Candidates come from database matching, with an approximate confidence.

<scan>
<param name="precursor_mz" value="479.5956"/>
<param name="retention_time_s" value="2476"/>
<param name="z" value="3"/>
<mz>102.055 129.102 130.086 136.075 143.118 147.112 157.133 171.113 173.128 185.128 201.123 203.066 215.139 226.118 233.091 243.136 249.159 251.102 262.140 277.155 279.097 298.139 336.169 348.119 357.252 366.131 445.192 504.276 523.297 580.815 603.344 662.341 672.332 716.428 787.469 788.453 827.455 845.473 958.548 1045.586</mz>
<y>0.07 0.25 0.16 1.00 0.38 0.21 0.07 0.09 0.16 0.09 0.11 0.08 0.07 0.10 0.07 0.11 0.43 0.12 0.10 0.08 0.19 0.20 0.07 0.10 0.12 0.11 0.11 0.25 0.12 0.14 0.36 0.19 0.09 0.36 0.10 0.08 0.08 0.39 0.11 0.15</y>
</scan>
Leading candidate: IYDSLEIVNKDK (high, 90%)
Calculated monoisotopic mass: 1435.7559 Da | Mass error: +6.3 ppm | Source protein: ATP synthase subunit beta (atpD, A0A1H4KC18) | Protein positions: 29-40
Marked peaks:
* 136.075 = imm(Y)
* 249.159 = a2
* 845.473 = y7
* 716.428 = y6
* 603.344 = y5
* 129.102 = y1-H2O
* 504.276 = y4
* 147.112 = y1
* 279.097 = YD internal
* 662.341 = y11^2
* 173.128 = SL-CO internal
* 130.086 = y1-NH3
* 1045.586 = y9
* 580.815 = y10^2
* 523.297 = y9^2
* 251.102 = YD-CO internal
* 445.192 = DSLE internal
* 958.548 = y8
* 366.131 = YDS internal
* 201.123 = SL internal
* 262.140 = y2
* 348.119 = YDS-H2O internal
* 203.066 = DS internal
* 277.155 = b2
* 827.455 = y7-H2O
* 102.055 = imm(E)

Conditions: The biological material was derived from Maribacter sp. MAR_2009_72. Sample conditions: strain: MAR_2009_72 (DSM 29384); material: cells; medium: HaHa_100V with 0.3 g/L casamino acids; treatment: galactose; dose: 2 g/L; time: harvest at OD600 0.25. Digested with trypsin. Which instrument and fragmentation? Q Exactive HF and HCD.